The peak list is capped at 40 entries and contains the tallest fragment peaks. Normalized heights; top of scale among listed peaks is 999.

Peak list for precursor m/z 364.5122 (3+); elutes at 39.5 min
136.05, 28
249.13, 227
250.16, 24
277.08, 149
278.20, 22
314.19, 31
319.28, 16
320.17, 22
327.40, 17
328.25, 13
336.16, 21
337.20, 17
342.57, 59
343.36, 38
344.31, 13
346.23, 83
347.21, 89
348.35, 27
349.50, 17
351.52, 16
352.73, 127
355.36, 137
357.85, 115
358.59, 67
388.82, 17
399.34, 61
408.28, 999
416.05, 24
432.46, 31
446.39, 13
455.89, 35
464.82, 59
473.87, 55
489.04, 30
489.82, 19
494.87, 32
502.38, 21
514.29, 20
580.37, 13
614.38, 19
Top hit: YITSGGNSHR (confidence 90%)
Calculated monoisotopic mass: 1090.5156 Da
Error: -0.7 ppm
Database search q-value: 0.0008
Protein's organism: Clostridioides difficile
Neutral mass: 1090.515 Da
Residues the ladder does not order: G5-N7, S8-R10
Fragment ions:
ion	m/z
a2	249.13
b2	277.08
y6^2+	314.19
b7^2+	347.21
y7^2+	357.85
y8^2+	408.28
y9^2+	464.82

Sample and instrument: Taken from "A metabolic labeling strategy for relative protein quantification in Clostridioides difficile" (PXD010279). The sample analysed here came from Clostridioides difficile 630. Recorded for this sample: strain: 630Δerm; material: cells; extract: cytosolic protein fraction; medium: brain heart infusion (BHI) complex medium; time: late exponential phase; internal standard: 15N-labelled cells grown on 15N-CDCM. Proteolysis: trypsin. Mass spectrometer LTQ Orbitrap Velos, fragmentation CID. Expect fragment mass errors of up to 0.5 m/z.